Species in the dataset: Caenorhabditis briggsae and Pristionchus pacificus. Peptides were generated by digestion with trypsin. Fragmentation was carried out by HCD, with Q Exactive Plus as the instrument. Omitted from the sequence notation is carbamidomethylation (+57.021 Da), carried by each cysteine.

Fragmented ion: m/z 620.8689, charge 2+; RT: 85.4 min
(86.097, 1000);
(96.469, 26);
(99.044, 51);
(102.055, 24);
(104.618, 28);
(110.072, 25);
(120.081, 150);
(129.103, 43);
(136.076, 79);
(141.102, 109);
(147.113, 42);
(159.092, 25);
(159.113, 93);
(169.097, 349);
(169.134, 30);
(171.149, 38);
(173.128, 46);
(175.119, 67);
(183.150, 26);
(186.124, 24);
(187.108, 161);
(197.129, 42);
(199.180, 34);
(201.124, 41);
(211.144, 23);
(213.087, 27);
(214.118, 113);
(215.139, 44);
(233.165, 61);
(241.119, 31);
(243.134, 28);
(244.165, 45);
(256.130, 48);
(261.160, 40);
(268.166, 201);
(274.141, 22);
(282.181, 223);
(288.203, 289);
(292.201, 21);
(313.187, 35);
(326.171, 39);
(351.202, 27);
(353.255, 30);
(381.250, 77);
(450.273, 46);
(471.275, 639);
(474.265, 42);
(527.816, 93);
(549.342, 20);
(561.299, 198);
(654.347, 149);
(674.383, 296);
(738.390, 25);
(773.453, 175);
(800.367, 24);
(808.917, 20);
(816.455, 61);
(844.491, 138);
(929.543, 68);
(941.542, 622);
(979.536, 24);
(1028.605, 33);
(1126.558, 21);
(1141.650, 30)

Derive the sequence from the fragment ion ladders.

The precursor at m/z 620.8689 with charge 2+ has a neutral mass of 1239.723 Da.

Beginning at water plus a proton (19.018), read the y ions from the C-terminus:
y1 175.119: +156.101 = R
y2 288.203: +113.084 = L/I
y? 474.265: +186.062 = possibly W, or A + D, or E + G
y? 561.299: +87.034 = S
y? 674.383: +113.084 = L/I
y? 773.453: +99.070 = V
y? 844.491: +71.038 = A
y? 941.542: +97.051 = P
y? 1141.650: +200.108 = possibly L/I + S, or T + V
Step from the last y ion to MH+: 99.08 = V

The steps fix V[200.108 Da]PAVLS[186.062 Da]LR, where a mass stands for residues that they leave open. I and L are not distinguished.

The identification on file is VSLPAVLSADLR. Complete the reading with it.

Gap 200.108 -> SL (200.116)
Gap 186.062 -> AD (186.064)
Its calculated mass is 1239.719 Da, and the precursor gives 1239.723.

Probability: 99%
Ion assignments:
86.097  imm. L/I
159.113  a2
169.097  b2-H2O
173.128  int SL-CO
175.119  y1
183.150  int LP-CO
187.108  b2
201.124  int SL
211.144  int LP
268.166  int PAV
282.181  b3-H2O
288.203  y2
381.250  int LPAV
450.273  b5-H2O
471.275  y9²⁺
474.265  y4
527.816  y10²⁺
549.342  b6-H2O
561.299  y5
674.383  y6
773.453  y7
844.491  y8
941.542  y9
1141.650  y11